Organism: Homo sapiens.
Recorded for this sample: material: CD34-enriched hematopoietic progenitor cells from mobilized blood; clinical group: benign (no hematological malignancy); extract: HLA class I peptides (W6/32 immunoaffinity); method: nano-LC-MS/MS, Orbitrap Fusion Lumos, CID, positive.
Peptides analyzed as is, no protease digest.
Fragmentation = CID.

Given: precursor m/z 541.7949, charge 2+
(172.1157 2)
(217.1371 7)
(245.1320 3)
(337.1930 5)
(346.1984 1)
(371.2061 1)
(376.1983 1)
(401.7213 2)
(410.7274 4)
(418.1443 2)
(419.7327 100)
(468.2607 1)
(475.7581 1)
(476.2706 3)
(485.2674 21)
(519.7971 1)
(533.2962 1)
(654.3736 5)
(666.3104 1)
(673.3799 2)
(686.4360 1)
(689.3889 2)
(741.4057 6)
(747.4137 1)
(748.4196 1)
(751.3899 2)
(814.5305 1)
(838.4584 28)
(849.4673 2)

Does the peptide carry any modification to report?
No modification to report.

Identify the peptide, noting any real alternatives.
MLPSGFRKF (secure)

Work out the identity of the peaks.
654.3736 y_5
741.4057 y_6
371.2061 y_6^2+
838.4584 y_7
419.7327 y_7^2+
476.2706 y_8^2+
245.1320 b_2
410.7274 y_7-H2O^2+
217.1371 a_2
673.3799 int. PSGFRK

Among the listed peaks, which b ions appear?
b2.